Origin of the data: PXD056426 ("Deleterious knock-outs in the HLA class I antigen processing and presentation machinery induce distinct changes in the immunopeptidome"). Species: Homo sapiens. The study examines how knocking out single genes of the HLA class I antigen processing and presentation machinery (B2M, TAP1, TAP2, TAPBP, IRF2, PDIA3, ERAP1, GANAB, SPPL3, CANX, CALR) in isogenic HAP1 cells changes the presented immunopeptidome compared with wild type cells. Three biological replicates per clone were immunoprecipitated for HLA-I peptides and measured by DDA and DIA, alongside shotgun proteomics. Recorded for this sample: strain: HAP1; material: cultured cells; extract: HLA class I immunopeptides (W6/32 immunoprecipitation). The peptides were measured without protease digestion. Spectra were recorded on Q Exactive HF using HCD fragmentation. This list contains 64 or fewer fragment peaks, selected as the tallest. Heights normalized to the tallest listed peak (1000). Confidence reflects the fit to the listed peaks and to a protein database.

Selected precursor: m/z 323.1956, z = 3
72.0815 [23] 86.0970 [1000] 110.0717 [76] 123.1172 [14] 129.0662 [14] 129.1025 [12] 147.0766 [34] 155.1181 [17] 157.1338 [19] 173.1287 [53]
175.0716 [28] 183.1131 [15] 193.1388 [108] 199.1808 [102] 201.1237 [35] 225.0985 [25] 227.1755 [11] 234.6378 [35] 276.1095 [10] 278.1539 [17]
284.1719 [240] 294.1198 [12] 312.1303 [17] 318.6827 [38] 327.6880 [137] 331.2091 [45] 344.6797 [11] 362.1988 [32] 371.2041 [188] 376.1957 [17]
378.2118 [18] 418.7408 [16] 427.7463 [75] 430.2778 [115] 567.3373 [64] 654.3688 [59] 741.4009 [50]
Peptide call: LLSSHVRGV [confident]
Calculated monoisotopic mass: 966.5611 Da; Precursor mass error: +4.0 ppm; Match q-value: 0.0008; Neutral mass: 966.565 Da
Interpreted peaks: 72.0815 immonium V | 86.0970 immonium L/I | 110.0717 immonium H | 147.0766 internal SS-CO | 173.1287 internal LS-CO | 175.0716 internal SS | 183.1131 internal LS-H2O | 199.1808 a2 | 201.1237 internal LS | 225.0985 internal SH | 227.1755 b2 | 284.1719 y5^2 | 294.1198 internal SSH-H2O | 312.1303 internal SSH | 318.6827 y6-H2O^2 | 327.6880 y6^2 | 331.2091 y3 | 362.1988 y7-H2O^2 | 371.2041 y7^2 | 418.7408 y8-H2O^2 | 427.7463 y8^2 | 430.2778 y4 | 567.3373 y5 | 654.3688 y6 | 741.4009 y7